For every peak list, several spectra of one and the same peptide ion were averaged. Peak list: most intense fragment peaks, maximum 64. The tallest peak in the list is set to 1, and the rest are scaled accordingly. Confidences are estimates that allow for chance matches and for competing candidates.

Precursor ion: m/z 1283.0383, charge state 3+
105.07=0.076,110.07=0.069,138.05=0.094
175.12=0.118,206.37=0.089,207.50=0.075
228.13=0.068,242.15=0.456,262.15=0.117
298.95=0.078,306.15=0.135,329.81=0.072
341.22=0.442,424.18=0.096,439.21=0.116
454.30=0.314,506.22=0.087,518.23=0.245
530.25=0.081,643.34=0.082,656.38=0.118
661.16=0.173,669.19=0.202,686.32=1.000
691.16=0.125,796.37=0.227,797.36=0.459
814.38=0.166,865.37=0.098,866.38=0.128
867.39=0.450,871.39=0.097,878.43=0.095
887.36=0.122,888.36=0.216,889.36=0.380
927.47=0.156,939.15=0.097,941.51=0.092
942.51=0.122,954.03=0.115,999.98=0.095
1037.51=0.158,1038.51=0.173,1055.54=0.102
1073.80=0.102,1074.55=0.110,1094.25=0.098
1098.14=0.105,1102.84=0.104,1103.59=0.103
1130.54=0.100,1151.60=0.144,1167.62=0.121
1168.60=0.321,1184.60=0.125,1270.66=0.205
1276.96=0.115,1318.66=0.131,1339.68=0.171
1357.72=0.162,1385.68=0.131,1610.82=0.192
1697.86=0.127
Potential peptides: {"LQVLPIGLFQGLDSLESLLLSSNQLLQIQPAHFSQ": "strong, 90%"}
Explained intensity: 45%
Cleavages seen: 10 of 34
From protein: Leucine-rich repeat-containing protein 15 (LRRC15, Q8TF66)
Fragment annotation: 110.07 (Imm-H), 228.13 (internal QV), 242.15 (b2), 306.15 (internal PAH), 341.22 (b3), 454.30 (b4), 518.23 (y4), 656.38 (internal PIGLFQ), 686.32 (y6), 796.37 (y7-H2O), 797.36 (y7-NH3), 814.38 (y7), 927.47 (y8), 1037.51 (y9-H2O), 1038.51 (y9-H2O M+1), 1168.60 (y10), 1610.82 (y14), 1697.86 (y15)

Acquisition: The sample under study is from Homo sapiens. Ions fragmented via HCD.